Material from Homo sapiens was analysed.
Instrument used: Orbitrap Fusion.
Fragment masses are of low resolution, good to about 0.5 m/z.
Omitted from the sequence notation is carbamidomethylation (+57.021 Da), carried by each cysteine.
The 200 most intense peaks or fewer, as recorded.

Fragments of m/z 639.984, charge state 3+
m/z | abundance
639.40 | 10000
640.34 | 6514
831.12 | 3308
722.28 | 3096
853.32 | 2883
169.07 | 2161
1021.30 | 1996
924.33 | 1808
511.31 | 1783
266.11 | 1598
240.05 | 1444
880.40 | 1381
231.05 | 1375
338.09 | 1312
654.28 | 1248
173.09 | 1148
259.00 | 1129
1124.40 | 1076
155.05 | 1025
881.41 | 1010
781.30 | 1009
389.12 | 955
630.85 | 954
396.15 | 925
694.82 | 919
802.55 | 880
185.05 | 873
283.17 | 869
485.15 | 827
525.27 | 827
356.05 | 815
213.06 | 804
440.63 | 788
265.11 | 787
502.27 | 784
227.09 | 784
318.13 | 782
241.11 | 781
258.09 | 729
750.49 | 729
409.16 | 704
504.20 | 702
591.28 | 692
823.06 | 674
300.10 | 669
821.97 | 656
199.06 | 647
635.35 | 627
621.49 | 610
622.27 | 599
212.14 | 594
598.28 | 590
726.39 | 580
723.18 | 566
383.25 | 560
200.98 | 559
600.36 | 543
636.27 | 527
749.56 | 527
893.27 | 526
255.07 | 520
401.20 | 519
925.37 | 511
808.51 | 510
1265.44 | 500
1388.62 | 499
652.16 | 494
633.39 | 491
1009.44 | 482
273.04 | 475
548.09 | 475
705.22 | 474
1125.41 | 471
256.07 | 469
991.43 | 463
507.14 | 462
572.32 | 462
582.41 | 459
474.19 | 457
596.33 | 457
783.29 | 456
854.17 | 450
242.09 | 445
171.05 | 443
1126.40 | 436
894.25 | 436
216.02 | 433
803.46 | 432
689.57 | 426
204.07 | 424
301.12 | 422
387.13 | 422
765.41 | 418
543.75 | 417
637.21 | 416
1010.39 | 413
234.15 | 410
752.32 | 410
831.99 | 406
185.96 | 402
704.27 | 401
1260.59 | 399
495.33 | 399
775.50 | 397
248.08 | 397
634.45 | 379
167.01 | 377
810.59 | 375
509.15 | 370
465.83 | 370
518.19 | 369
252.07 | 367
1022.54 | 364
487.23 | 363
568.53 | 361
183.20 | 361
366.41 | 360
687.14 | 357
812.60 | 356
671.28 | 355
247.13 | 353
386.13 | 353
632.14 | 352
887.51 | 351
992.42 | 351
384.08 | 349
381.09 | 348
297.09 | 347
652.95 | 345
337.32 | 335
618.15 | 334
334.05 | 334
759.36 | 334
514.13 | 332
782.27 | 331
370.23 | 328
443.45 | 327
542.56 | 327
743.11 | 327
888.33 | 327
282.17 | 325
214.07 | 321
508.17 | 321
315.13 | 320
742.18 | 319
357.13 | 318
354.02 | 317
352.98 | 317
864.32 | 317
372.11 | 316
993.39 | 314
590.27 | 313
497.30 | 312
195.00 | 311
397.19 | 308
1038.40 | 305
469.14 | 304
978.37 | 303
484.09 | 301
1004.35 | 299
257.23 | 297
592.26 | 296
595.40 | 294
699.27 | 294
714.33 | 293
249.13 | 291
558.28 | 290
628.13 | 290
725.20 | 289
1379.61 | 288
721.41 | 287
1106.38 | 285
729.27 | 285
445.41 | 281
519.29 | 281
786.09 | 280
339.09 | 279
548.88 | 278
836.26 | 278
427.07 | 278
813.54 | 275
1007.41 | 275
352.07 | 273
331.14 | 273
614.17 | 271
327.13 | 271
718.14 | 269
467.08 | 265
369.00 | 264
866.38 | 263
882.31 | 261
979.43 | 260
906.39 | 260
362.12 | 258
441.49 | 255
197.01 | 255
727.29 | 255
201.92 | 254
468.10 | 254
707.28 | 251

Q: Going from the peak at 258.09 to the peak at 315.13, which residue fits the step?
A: A difference of 57.04 is observed; it matches glycine (G), residue mass 57.02.

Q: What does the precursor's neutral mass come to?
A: Evaluating 3 × (m/z − 1.00728) gives 1916.930 Da.

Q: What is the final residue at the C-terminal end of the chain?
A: K, lysine.

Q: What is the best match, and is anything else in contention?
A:
- GSLGSQGAK(+8)DEPEEELQK(+8) - 0.99

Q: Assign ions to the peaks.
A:
y1: 155.05
b3-H2O: 240.05
b3: 258.09
y2-H2O: 265.11
y2: 283.17
b4-H2O: 297.09
b4: 315.13
b9-NH3 2+ or b9-H2O 2+: 389.12
y3: 396.15
y3 iso1: 397.19
y4: 525.27
y10 2+: 630.85
y5: 654.28
y12 2+: 694.82
y6: 783.29
y14 2+: 802.55
y15 2+: 831.12
y7: 880.40
y16 2+: 887.51
y8-H2O: 991.43
y8: 1009.44
b11: 1038.40
y9: 1124.40
y9 iso1: 1125.41
y10: 1260.59
y12: 1388.62

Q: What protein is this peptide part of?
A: Treacle protein (TCOF1, Q13428), residues 1406 to 1423.